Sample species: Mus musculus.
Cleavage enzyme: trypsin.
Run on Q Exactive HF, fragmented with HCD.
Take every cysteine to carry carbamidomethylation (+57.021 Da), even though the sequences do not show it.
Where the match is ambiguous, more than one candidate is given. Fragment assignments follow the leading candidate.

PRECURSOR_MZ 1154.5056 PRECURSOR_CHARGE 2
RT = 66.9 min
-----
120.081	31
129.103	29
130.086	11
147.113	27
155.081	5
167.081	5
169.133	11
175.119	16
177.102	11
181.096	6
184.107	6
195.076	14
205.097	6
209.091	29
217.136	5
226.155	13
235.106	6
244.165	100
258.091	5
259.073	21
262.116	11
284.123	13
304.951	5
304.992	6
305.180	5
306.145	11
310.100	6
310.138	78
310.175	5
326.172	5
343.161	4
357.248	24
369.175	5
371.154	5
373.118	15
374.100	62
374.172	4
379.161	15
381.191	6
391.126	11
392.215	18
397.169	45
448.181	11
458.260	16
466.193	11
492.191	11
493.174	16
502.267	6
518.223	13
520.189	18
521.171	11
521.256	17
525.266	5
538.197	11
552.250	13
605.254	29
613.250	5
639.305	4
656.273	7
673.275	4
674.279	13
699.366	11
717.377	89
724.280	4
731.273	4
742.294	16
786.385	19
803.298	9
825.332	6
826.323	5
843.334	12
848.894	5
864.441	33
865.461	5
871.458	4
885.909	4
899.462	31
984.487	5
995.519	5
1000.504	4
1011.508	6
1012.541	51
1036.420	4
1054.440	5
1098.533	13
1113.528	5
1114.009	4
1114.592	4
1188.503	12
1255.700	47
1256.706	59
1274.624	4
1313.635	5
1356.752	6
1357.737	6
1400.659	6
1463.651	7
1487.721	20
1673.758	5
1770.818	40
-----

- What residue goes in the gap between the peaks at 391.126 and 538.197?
  The residue mass of phenylalanine (F) is 147.068, which matches the gap of 147.071.

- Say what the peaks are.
  147.113 y1
305.180 y3
392.215 y4
521.256 y5
717.377 y7
864.441 y8
1011.508 y9
1098.533 y10
1313.635 y12
1400.659 y13
1487.721 y14
1673.758 y16
1770.818 y17
885.909 y17++
391.126 b3
538.197 b4
129.103 y1-H2O
130.086 y1-NH3
699.366 y7-H2O
258.091 b2-H2O
259.073 b2-NH3
373.118 b3-H2O
374.100 b3-NH3
520.189 b4-H2O
521.171 b4-NH3
803.298 b7-H2O
284.123 int PGE
326.172 int PVE
371.154 int PGES
120.081 imm(F)

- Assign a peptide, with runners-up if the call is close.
  QM[Oxidation]DFPGESSSQSFFPVESGTK
ID confidence: 0.99

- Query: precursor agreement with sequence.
  The calculated value is m/z 1154.5073, and the resulting error is -1.5 ppm.

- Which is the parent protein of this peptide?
  Zinc finger protein 638 (Znf638, Q61464), residues 271 to 291; it is shared, with other genes numbering 1.